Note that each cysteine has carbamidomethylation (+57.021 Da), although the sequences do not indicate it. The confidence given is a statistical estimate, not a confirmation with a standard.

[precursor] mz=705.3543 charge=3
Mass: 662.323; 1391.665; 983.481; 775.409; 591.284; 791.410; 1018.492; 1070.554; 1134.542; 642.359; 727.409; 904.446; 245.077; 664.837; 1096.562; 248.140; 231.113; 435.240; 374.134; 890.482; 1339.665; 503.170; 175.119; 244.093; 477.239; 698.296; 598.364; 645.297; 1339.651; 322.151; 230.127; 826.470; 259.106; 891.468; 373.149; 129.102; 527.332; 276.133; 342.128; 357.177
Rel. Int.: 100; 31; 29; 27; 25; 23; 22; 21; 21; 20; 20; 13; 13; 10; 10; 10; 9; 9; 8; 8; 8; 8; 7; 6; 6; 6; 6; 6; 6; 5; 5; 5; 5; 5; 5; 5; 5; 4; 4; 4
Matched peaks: 175.119 -> y1; 477.239 -> y4; 591.284 -> y5; 662.323 -> y6; 775.409 -> y7; 904.446 -> y8; 1018.492 -> y9; 527.332 -> b4; 642.359 -> b5; 983.481 -> b8; 1096.562 -> b9; 1339.651 -> b11; 645.297 -> y6-NH3; 244.093 -> int(NE); 245.077 -> int(N(+0.98)E); 342.128 -> int(PN(+0.98)E); 357.177 -> int(EIN); 698.296 -> int(PN(+0.98)EINE)
Sequences that fit:
#1 KVWLDPN(+0.98)EINEIANTNSR [high]
Molecular formula: C91H144N26O32
Calculated mass: 2113.0440 Da
Share of listed intensity explained: 57%
Backbone bonds with an ion: 10 of 17
Precursor neutral mass: 2113.041 Da
Order not fixed by the main ion series: K1-L4, P6-E8, T15-S17

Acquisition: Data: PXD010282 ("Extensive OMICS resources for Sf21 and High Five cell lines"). Species in the dataset: Spodoptera frugiperda and Trichoplusia ni. Sample conditions: strain: High Five; material: cells; extract: tryptic peptides, high pH reversed-phase prefractionated; method: MaxQuant Andromeda peak list, HCD FTMS. The protease used was trypsin. Fragment peaks have been charge-reduced to 1+ wherever their charge could be determined.